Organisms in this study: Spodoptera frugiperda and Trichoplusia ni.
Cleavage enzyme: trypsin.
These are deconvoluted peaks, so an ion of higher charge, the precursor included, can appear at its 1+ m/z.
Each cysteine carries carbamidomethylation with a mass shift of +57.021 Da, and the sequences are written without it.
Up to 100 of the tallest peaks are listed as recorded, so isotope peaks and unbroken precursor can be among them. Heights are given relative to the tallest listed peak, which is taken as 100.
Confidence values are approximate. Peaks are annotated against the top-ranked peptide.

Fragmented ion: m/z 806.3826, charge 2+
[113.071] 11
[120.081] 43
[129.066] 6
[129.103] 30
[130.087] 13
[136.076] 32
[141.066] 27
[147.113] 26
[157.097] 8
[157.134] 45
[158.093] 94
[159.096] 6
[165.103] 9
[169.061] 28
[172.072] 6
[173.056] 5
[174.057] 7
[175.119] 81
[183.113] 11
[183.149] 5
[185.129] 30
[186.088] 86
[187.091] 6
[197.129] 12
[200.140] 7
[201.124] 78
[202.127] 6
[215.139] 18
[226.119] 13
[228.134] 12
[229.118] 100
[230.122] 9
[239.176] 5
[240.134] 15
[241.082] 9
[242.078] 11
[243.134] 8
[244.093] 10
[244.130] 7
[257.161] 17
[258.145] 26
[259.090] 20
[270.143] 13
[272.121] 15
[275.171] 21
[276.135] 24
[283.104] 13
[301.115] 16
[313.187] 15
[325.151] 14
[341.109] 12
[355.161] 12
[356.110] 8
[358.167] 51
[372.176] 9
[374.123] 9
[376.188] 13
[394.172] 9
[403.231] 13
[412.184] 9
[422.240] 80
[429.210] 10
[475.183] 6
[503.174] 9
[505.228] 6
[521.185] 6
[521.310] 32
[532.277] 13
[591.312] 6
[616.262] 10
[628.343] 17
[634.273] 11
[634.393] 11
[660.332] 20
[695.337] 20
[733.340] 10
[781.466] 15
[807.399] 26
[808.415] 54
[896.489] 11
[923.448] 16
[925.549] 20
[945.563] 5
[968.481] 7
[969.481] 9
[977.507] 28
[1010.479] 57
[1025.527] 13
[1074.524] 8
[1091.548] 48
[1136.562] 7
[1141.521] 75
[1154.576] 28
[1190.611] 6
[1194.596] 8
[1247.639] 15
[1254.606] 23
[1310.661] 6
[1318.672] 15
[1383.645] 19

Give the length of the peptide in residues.
13 amino acid residues.

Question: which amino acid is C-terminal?
It is arginine (R).

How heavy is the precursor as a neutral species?
With 1.00728 as the proton mass, (m/z − 1.00728) × 2 = 1610.751 Da.

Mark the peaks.
y(1) 175.119, y(3) 403.231, y(4) 532.277, y(5) 695.337, y(6) 808.415, y(7) 923.448, y(8) 1010.479, y(9) 1141.521, y(10) 1254.606, y(11) 1383.645, b(2) 229.118, y(1)-NH3 158.093, a(2) 201.124, int(EEI) 372.176, imm Y 136.076, y(1)-NH3 13C 159.096, a(2) 13C 202.127, b(2) 13C 230.122

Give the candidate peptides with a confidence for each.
{"VEEIMSDLYEIDR": "almost certain"}

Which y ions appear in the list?
y1, y3, y4, y5, y6, y7, y8, y9, y10 and y11.

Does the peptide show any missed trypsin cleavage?
None were missed.